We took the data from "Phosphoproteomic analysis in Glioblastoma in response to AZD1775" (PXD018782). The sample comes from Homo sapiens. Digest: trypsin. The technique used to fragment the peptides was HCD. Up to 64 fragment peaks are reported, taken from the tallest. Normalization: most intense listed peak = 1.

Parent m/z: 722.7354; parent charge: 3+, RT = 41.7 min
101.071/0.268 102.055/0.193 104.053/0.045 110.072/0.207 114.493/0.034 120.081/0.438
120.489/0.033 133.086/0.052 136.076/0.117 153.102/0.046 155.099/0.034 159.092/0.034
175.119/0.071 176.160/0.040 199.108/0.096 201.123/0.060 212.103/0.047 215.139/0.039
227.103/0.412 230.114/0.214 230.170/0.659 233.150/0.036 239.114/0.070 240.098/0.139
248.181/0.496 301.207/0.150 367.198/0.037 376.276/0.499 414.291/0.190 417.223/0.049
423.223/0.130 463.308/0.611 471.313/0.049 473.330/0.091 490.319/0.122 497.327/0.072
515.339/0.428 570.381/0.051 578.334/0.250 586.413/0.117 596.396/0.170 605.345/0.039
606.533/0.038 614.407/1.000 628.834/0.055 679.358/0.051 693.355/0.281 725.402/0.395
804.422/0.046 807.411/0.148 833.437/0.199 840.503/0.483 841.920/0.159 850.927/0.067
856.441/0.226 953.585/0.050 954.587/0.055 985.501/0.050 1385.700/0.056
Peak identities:
- b4+, 614.407
- intact tag, 230.170
- y2+, 463.308
- y1+, 376.276
- b6+, 840.503
- imm F, 120.081
- b3+, 515.339
- int(PE), 227.103
- y4+, 725.402
- imm Q, 101.071
- y3+, 578.334
- y5+, 856.441
- int(TQ), 230.114
- imm E, 102.055
- b2+, 414.291
- b4-H2O+, 596.396
- b1+, 301.207
- a4+, 586.413
- int(PE-CO), 199.108
- b3-H2O+, 497.327
- int(TV), 201.123
- b7+ iso1, 954.587
- b7+, 953.585
- int(TQ-H2O), 212.103
- imm M, 104.053
- int(LT), 215.139
Match: [TMT6plex]-ALTVPELTQQMFDSK[TMT6plex] (very strong)
PTMs: a TMT 6/10/11-plex tag on the N-terminus and a TMT 6/10/11-plex tag on K15
Theoretical neutral mass: 2165.1808 Da
Mass error: +1.7 ppm
Order taken from the database: P5-E6, T8-Q10